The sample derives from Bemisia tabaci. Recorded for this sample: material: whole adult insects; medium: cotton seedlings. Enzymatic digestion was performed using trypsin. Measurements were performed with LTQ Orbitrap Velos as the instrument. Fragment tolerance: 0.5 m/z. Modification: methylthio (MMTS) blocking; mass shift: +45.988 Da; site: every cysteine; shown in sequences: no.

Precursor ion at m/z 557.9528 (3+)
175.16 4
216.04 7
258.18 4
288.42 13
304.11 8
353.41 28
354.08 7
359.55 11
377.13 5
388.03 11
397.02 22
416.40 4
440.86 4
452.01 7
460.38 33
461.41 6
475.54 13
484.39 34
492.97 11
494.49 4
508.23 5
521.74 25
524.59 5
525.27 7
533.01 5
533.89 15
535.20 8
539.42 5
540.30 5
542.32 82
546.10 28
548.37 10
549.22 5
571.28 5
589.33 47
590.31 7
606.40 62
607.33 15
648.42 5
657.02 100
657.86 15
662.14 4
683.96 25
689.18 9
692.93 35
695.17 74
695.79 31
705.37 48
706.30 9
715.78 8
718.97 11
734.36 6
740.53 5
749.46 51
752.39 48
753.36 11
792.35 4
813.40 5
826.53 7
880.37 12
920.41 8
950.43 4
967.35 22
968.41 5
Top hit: HSAAPAAVSQYETALR
Match confidence: 99%
Molecular formula: C72H114N22O24 | Precursor error: -0.6 ppm | Explained intensity: 67% | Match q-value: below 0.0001 | Precursor neutral mass: 1670.837 Da | Residues the ladder does not order: H1-A3, A4-A6
What each peak is:
- y1+, 175.16
- y2+, 288.42
- b8++, 353.41
- b9++, 397.02
- y7++, 440.86
- y4+, 460.38
- y4+ isotope, 461.41
- y8++, 484.39
- b6+, 535.20
- b11++, 542.32
- y5-H2O+, 571.28
- y5+, 589.33
- y5+ isotope, 590.31
- b7+, 606.40
- b7+ isotope, 607.33
- b13++, 657.02
- b14-H2O++, 683.96
- y13++, 689.18
- b14++, 692.93
- b8+, 705.37
- b8+ isotope, 706.30
- y6-H2O+, 734.36
- b15++, 749.46
- y6+, 752.39
- y6+ isotope, 753.36
- b9+, 792.35
- y7+, 880.37
- b10+, 920.41
- y8+, 967.35
- y8+ isotope, 968.41